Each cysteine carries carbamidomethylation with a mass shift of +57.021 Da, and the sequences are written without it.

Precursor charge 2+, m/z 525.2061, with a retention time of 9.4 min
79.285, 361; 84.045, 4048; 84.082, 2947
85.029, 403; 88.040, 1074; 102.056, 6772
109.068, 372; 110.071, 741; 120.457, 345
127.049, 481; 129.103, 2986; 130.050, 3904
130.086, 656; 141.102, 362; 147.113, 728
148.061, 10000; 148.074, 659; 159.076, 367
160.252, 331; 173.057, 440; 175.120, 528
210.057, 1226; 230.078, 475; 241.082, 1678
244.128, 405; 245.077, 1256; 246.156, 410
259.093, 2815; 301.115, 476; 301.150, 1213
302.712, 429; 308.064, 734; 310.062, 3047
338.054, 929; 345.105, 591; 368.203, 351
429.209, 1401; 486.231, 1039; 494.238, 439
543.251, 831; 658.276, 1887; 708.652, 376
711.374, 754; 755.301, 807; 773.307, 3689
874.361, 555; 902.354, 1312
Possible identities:
1. KGDGAGGDDEE 99%
Modified residues: none
Molecular formula: C39H60N12O22
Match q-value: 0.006
Source protein: Small ribosomal subunit protein uS4 (rps-9, Q20228)
Organism: Caenorhabditis elegans
Neutral mass: 1048.398 Da
Order not shown by the fragments: K1-D3, G4-A5
Identified fragments: 148.061 (y1) | 301.150 (b3) | 429.209 (b5) | 486.231 (b6) | 543.251 (b7) | 658.276 (b8) | 773.307 (b9) | 902.354 (b10) | 130.050 (y1-H2O) | 259.093 (y2-H2O) | 755.301 (b9-H2O) | 173.057 (internal GD) | 230.078 (internal GDG) | 245.077 (internal DE) | 301.115 (internal GDGA) | 345.105 (internal GGDD) | 84.045 (Imm-E-H2O) | 84.082 (Imm-K-NH3) | 88.040 (Imm-D) | 102.056 (Imm-E)

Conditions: Organisms in this study: Caenorhabditis elegans and Homo sapiens. Digestion of the proteins employed trypsin. Instrument: Q Exactive HF, HCD.